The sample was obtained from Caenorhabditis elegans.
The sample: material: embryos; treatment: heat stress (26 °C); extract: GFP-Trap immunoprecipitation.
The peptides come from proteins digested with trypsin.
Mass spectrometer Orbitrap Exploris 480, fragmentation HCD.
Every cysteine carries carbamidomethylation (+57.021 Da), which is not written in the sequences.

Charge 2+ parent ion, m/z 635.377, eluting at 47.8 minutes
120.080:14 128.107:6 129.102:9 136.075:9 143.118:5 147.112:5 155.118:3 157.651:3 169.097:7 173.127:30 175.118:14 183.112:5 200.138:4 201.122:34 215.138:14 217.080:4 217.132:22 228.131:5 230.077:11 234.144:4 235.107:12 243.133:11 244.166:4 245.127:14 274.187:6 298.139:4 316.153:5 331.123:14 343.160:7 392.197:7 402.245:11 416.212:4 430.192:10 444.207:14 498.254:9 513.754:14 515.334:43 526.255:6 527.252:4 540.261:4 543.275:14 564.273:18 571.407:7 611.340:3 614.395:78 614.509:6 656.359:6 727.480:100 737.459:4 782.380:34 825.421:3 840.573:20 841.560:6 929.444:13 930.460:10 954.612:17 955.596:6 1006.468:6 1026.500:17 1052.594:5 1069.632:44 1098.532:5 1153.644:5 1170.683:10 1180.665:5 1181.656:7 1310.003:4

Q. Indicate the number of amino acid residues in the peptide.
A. The peptide is 11 residues long.

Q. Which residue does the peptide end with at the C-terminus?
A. Arginine, symbol R.

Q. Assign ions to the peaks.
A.
y1: 175.118
y2: 274.187
y3: 402.245
y4: 515.334
y5: 614.395
y6: 727.480
y7: 840.573
y8: 954.612
y9: 1069.632
y10: 1170.683
b2: 201.122
b3: 316.153
b4: 430.192
b5: 543.275
b6: 656.359
y10-17: 1153.644
b2-18: 183.112
b3-18: 298.139
b5-17: 526.255
a2: 173.127
internal TD: 217.080
internal DN: 230.077
internal TDN: 331.123
internal DNL: 343.160
internal TDNL: 444.207

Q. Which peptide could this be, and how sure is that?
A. VTDNLLVLQVR
Assignment confidence: 99%

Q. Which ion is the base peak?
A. The annotation at m/z 727.480 is y6, which stands for the last 6 residues (LVLQVR), charge 1+.

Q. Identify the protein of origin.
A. Chromo domain-containing protein cec-3 (cec-3, P45968), residues 34 to 44.

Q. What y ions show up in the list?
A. y1, y2, y3, y4, y5, y6, y7, y8, y9 and y10.